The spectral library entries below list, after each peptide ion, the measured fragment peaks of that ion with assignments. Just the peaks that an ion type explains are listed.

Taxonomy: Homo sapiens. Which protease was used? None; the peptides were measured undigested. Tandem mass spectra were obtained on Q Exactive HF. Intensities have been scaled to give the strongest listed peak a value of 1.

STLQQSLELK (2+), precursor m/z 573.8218
ion at 84.045, 0.11 = imm(E-H2O)
ion at 84.081, 0.16 = imm(K-NH3)
ion at 86.097, 1.00 = imm(L/I)
ion at 101.071, 0.11 = imm(Q)
ion at 102.055, 0.07 = imm(E)
ion at 129.102, 0.27 = y1-H2O
ion at 147.112, 0.20 = y1
ion at 161.092, 0.23 = a2
ion at 171.076, 0.15 = b2-H2O
ion at 187.143, 0.10 = TL-CO internal
ion at 189.086, 0.30 = b2
ion at 215.140, 0.10 = TL internal
ion at 242.149, 0.19 = LQ internal
ion at 260.196, 0.10 = y2
ion at 284.160, 0.19 = b3-H2O
ion at 371.226, 0.09 = y3-H2O
ion at 389.235, 0.10 = y3
ion at 589.352, 0.17 = y5
ion at 699.396, 0.09 = y6-H2O
ion at 700.387, 0.07 = y6-NH3
ion at 717.413, 0.25 = y6
ion at 827.452, 0.08 = y7-H2O
ion at 828.441, 0.15 = y7-NH3
ion at 845.472, 0.32 = y7
Assignment confidence: very strong, 99%

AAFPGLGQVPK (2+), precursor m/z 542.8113
ion at 84.044, 0.14 = imm(Q-NH3)
ion at 84.081, 0.11 = imm(K-NH3)
ion at 86.097, 0.56 = imm(L/I)
ion at 101.071, 0.16 = imm(Q)
ion at 115.086, 0.07 = a2
ion at 120.081, 1.00 = imm(F)
ion at 129.102, 0.15 = y1-H2O
ion at 143.082, 0.10 = b2
ion at 155.081, 0.07 = PG internal
ion at 197.129, 0.06 = VP internal
ion at 244.165, 0.19 = y2
ion at 245.128, 0.07 = FP internal
ion at 398.238, 0.60 = y8^2
ion at 453.247, 0.12 = PGLGQ internal
ion at 471.773, 0.06 = y9^2
ion at 528.313, 0.08 = y5
ion at 552.314, 0.15 = PGLGQV internal
ion at 698.422, 0.15 = y7
ion at 795.472, 0.35 = y8
Assignment confidence: very strong, 99%

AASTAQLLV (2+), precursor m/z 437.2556
ion at 72.081, 0.27 = imm(V)
ion at 86.097, 1.00 = imm(L/I)
ion at 101.071, 0.03 = imm(Q)
ion at 115.087, 0.12 = a2
ion at 118.086, 0.30 = y1
ion at 143.081, 0.10 = b2
ion at 231.170, 0.08 = y2
ion at 301.152, 0.03 = TAQ internal
ion at 388.183, 0.03 = STAQ internal
ion at 428.742, 0.03 = precursor-NH3^2
ion at 530.260, 0.08 = b6
ion at 625.324, 0.05 = b7-H2O
ion at 643.336, 0.06 = b7
Assignment confidence: strong, 95%